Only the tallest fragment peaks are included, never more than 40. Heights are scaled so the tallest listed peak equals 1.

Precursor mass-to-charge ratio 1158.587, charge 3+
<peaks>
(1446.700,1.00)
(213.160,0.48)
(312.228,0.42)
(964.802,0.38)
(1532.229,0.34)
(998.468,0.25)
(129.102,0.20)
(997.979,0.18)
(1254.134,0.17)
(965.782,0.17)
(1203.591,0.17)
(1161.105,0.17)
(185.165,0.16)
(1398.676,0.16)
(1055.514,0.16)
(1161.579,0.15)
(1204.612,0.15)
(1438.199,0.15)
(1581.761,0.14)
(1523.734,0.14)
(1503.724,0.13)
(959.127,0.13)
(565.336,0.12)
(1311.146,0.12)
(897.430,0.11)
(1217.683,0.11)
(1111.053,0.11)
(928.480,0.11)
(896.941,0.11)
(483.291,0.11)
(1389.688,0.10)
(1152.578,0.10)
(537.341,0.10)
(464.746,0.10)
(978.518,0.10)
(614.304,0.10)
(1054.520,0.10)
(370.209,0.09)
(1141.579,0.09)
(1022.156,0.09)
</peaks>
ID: VLVVGNPC[Propionamide]NTNALIAMHNASGVPSDRFFAMTR, 0.40
Peak annotations: 928.480 -> y7; 464.746 -> y7++; 614.304 -> y10++ +PSD; 896.941 -> y16++; 997.979 -> y18++ +AM; 1054.520 -> y19++ +I; 1111.053 -> y20++ +L; 1203.591 -> y22++ +NA; 1254.134 -> y23++ +T; 1311.146 -> y24++ +N; 1446.700 -> y26++ +PC[Propionamide]; 1503.724 -> y27++ +N; 1532.229 -> y28++ +G; 1581.761 -> y29++ +V; 213.160 -> b2 +VL; 312.228 -> b3 +V; 1523.734 -> y14-H2O; 1438.199 -> y26-NH3++; 565.336 -> b6-NH3; 185.165 -> a2; 1152.578 -> prec-H2O+++; 370.209 -> int VVGN

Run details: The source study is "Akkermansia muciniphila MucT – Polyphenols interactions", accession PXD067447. Species sampled: Akkermansia muciniphila ATCC BAA-835. Recorded for this sample: strain: MucT (ATCC BAA-835); material: cells; medium: basal medium; treatment: vehicle control; time: 21 h. Digestion protease: trypsin. Which instrument and fragmentation? Orbitrap Exploris 480 and HCD.